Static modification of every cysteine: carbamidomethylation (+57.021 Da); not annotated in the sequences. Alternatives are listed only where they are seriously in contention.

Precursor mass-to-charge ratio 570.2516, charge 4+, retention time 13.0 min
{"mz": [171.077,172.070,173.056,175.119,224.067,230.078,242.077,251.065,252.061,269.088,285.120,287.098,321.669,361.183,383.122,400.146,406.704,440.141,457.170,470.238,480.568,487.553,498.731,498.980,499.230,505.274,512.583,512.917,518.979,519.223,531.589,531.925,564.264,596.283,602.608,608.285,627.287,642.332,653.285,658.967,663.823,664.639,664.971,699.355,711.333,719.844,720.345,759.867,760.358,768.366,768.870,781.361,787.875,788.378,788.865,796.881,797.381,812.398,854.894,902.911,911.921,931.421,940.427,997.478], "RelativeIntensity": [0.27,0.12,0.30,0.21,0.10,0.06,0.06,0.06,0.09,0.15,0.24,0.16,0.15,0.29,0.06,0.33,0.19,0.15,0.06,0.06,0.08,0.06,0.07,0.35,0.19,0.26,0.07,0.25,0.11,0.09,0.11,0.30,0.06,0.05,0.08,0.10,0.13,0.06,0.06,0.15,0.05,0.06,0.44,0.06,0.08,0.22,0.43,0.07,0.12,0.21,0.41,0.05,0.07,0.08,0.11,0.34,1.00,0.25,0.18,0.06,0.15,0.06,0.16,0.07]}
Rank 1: no reliable match
Observed mass: 2276.977 Da

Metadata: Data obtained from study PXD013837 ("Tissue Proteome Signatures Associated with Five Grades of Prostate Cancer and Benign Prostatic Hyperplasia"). Sample: Homo sapiens. Radical prostatectomy tissue in RNAlater, lysed in 6 M urea/DTT, reduced, alkylated, trypsin digested, HLB SPE desalted; nanoLC C18 reversed phase, Orbitrap positive-mode data-dependent HCD, label-free. Sample conditions: material: prostate tissue; clinical group: benign prostatic hyperplasia. Protein digestion was performed with trypsin. Mass spectrometer Q Exactive, fragmentation HCD.